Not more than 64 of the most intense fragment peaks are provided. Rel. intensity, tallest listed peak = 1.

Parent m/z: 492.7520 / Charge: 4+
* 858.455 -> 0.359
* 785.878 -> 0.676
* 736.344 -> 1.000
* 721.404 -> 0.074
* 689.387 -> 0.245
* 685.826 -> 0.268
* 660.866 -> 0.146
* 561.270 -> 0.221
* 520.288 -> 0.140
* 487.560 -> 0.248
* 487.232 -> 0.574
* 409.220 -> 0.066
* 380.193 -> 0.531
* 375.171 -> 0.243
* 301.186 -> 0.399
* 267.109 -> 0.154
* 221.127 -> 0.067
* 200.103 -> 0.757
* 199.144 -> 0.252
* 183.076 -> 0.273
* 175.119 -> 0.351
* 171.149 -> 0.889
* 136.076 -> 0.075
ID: VVAQVTC(+57.02)NTHHQALAYR
Reliability: 99%
PTMs: carbamidomethylation on C7
Elemental formula: C84H134N28O25S
Backbone bonds with an ion: 8 of 16
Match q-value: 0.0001
Precursor neutral mass: 1966.979 Da
Annotated peaks: {"175.119": "y1+", "409.220": "y3+", "721.404": "y6+", "858.455": "y7+", "685.826": "y11++", "736.344": "y12++", "785.878": "y13++", "199.144": "b2+", "171.149": "a2+", "200.103": "AQ internal", "136.076": "immonium Y"}

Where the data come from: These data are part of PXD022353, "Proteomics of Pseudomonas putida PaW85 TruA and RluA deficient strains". The sample is from Pseudomonas putida KT2440. Recorded for this sample: strain: PaW85 (KT2440 isogenic); material: whole cells; genotype: truA deletion; medium: M9 glucose + casamino acids; time: mid-log phase. Enzyme: trypsin. Data were collected on LTQ Orbitrap XL.